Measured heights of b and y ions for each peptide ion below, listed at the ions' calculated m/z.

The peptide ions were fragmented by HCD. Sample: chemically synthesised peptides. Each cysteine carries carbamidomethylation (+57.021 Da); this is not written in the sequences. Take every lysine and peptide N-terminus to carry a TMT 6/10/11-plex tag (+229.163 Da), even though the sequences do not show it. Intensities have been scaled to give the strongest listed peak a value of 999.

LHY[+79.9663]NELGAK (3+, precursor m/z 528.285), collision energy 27
483.718(999) [b5++]
504.334(799) [y3]
540.260(450) [b6++]
617.418(190) [y4]
419.197(180) [b4++]
447.313(160) [y2]
568.771(160) [b7++]
376.276(150) [y1]
480.313(50) [b2]
604.289(50) [b8++]
966.428(40) [b5]
362.175(30) [b3++]
746.461(30) [y5]
240.660(20) [b2++]
309.213(20) [y4++]
723.343(20) [b3]
860.504(20) [y6]
837.386(10) [b4]

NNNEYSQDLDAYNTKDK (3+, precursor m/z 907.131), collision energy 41
376.276(999) [y1]
701.342(559) [b4]
344.213(400) [b1]
458.256(280) [b2]
572.299(270) [b3]
649.379(260) [y7++]
864.405(250) [b5]
491.303(220) [y2]
1194.522(150) [b8]
475.308(100) [y4++]
532.329(90) [y5++]
951.437(90) [b6]
949.608(80) [y4]
1063.651(80) [y5]
613.861(70) [y6++]
763.435(70) [y9++]
848.561(70) [y3]
424.784(50) [y3++]
1422.633(50) [b10]
1079.495(40) [b7]
1297.752(40) [y7]
706.893(30) [y8++]
1226.714(30) [y6]
820.948(20) [y10++]
928.494(20) [y12++]
1172.558(20) [b16++]

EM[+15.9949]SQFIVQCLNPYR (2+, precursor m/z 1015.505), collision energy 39
359.213(999) [b1]
435.235(529) [y3]
175.119(470) [y1]
1049.520(340) [y8]
950.451(290) [y7]
1162.604(210) [y9]
868.407(190) [b5]
1309.672(180) [y10]
549.278(170) [y4]
822.393(170) [y6]
981.491(150) [b6]
662.362(140) [y5]
721.339(130) [b4]
1437.731(130) [y11]
1524.763(130) [y12]
1080.560(90) [b7]
506.248(70) [b2]
593.280(50) [b3]
338.182(40) [y2]
1208.618(40) [b8]

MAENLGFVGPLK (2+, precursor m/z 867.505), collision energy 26
643.434(999) [y4]
376.276(500) [y1]
788.417(450) [b5]
946.592(450) [y7]
1091.576(430) [b8]
742.502(350) [y5]
561.290(340) [b3]
586.413(330) [y3]
992.507(330) [b7]
361.211(300) [b1]
675.333(270) [b4]
845.439(200) [b6]
432.248(190) [b2]
1148.597(150) [b9]
1173.719(130) [y9]
889.571(120) [y6]
1373.799(110) [y11]
1358.734(100) [b11]
1059.676(90) [y8]
1302.762(70) [y10]
489.360(20) [y2]

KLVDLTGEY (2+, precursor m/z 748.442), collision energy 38
457.807(999) [b4++]
514.349(140) [b5++]
564.873(110) [b6++]
593.384(110) [b7++]
182.081(80) [y1]
657.905(80) [b8++]
914.608(70) [b4]
587.428(50) [b1]
700.512(20) [b2]
799.581(20) [b3]
1027.692(10) [b5]

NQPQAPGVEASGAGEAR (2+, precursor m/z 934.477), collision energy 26
472.272(999) [b2]
1396.682(839) [y15]
1100.533(689) [y12]
768.420(679) [b5]
246.156(310) [y2]
718.348(250) [y8]
344.213(240) [b1]
697.383(210) [b4]
1622.797(180) [b15]
1150.605(170) [b9]
1171.570(160) [y13]
175.119(110) [y1]
1021.563(100) [b8]
1524.740(100) [y16]
847.390(70) [y9]
1221.642(70) [b10]
647.311(50) [y7]
762.874(50) [y16++]
1436.733(50) [b13]
1693.834(50) [b16]
432.220(40) [y4]
569.324(40) [b3]
698.844(40) [y15++]
1003.480(40) [y11]
1299.629(40) [y14]
560.279(30) [y6]
865.473(30) [b6]
1308.675(30) [b11]
1365.696(30) [b12]
503.257(20) [y5]

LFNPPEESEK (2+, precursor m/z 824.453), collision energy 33
1044.541(999) [y7]
604.366(829) [b3]
343.254(430) [b1]
490.323(350) [b2]
947.488(330) [y6]
522.774(290) [y7++]
376.276(260) [y1]
1158.584(220) [y8]
592.350(180) [y3]
1305.652(160) [y9]
721.393(110) [y4]
701.418(70) [b4]
1272.631(70) [b9]
505.318(60) [y2]
1056.556(60) [b7]
850.436(50) [y5]
927.514(50) [b6]
474.248(40) [y6++]
1143.588(10) [b8]

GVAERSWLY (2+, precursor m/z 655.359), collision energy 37
586.340(999) [b4]
371.724(791) [b5++]
457.297(749) [b3]
386.260(687) [b2]
508.280(500) [b7++]
564.822(458) [b8++]
724.378(458) [y5]
415.240(416) [b6++]
287.192(375) [b1]
182.081(291) [y1]
295.165(291) [y2]
924.457(291) [y7]
1023.526(166) [y8]
853.420(104) [y6]
1015.552(83) [b7]
742.441(42) [b5]

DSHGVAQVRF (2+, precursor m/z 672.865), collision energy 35
345.197(999) [b1]
462.740(989) [b7++]
1000.532(959) [y9]
590.325(679) [b9++]
398.711(559) [b6++]
776.441(509) [y7]
725.378(430) [b5]
363.193(400) [b5++]
569.288(360) [b3]
913.500(360) [y8]
626.310(340) [b4]
432.229(320) [b2]
796.415(290) [b6]
924.474(260) [b7]
620.352(190) [y5]
512.275(170) [b8++]
322.187(130) [y2]
1023.542(130) [b8]
719.420(80) [y6]
457.254(60) [y8++]

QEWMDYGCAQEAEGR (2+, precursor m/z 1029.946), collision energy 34
919.418(999) [b5]
1140.474(899) [y10]
487.271(809) [b2]
358.229(619) [b1]
232.140(529) [y2]
432.220(340) [y4]
673.351(330) [b3]
804.391(280) [b4]
175.119(230) [y1]
977.411(230) [y9]
1255.501(160) [y11]
1082.481(150) [b6]
561.263(130) [y5]
760.358(120) [y7]
1386.541(120) [y12]
361.183(100) [y3]
1299.534(100) [b8]
1139.503(90) [b7]
1572.621(90) [y13]
689.321(60) [y6]
1701.663(60) [y14]

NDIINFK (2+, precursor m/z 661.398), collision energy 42
459.240(999) [b2]
572.324(280) [b3]
376.276(240) [y1]
344.213(180) [b1]
637.387(170) [y3]
523.344(140) [y2]
685.408(110) [b4]
750.471(90) [y4]
799.451(90) [b5]
863.555(40) [y5]
946.520(20) [b6]
978.582(20) [y6]

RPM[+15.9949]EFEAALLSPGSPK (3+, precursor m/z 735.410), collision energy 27
714.435(999) [y5]
645.839(669) [b9++]
745.897(619) [b11++]
702.381(519) [b10++]
357.721(480) [y5++]
801.467(360) [y6]
473.328(330) [y2]
589.297(320) [b8++]
401.237(180) [y6++]
617.382(150) [y4]
914.551(90) [y7]
560.361(70) [y3]
1490.787(70) [b11]
1290.671(60) [b9]
553.779(50) [b7++]
866.451(50) [b14++]
1403.755(50) [b10]
1177.587(40) [b8]
237.168(30) [y2++]
376.276(30) [y1]
518.260(30) [b6++]
723.414(30) [y12++]
280.684(20) [y3++]
822.935(20) [b13++]
386.271(10) [b1]
1027.635(10) [y8]
1106.550(10) [b7]

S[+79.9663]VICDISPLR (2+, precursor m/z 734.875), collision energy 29
585.372(999) [y5]
884.379(380) [b5]
397.169(270) [b1]
175.119(220) [y1]
1072.582(190) [y9]
472.288(170) [y4]
609.321(160) [b3]
860.429(150) [y7]
973.514(150) [y8]
385.256(140) [y3]
997.463(70) [b6]
496.237(30) [b2]
769.352(30) [b4]
1294.632(30) [b9]
1084.495(20) [b7]

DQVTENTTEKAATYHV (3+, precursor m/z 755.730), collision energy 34
255.145(999) [y2]
345.197(490) [b1]
473.256(480) [b2]
572.324(420) [b3]
916.457(290) [b6]
873.967(270) [b12++]
802.414(240) [b5]
673.372(220) [b4]
838.449(220) [b11++]
802.930(200) [b10++]
924.491(160) [b13++]
418.208(100) [y3]
118.086(40) [y1]
519.256(40) [y4]
1006.023(40) [b14++]
1017.505(40) [b7]
1247.595(40) [b9]
574.319(30) [y8++]
675.367(30) [y10++]
1147.631(20) [y8]